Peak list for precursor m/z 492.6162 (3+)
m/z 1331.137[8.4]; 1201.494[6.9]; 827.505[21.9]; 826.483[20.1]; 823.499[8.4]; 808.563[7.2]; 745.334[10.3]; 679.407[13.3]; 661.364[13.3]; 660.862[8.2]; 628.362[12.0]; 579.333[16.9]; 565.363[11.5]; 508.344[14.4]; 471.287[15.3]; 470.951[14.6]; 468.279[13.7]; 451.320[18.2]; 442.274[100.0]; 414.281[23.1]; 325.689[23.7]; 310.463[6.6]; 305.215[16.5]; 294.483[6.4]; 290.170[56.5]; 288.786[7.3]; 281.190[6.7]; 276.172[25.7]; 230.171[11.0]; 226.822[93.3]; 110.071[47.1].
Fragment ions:
y1 +K(tmtpro) 451.320
y2 +N 565.363
y3 +N 679.407
y4 +F 826.483
b1 +(tmtpro)-H 442.274
b2 +H 579.333
b2 2+ 290.170
b3 2+ +A 325.689
a1 414.281
imm. H 110.071
whole tag 305.215
Peptide call: (tmtpro)-HHAFNNK(tmtpro) 99%
PTMs: a TMTpro tag on the N-terminus and a TMTpro tag on K7
Molecular formula: C54[13C]14H104N16[15N]4O16
Calculated monoisotopic mass: 1474.8290 Da
Mass error: -1.5 ppm
Order taken from the database: none

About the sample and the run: Enzyme: trypsin. MS instrument: Orbitrap Fusion Lumos.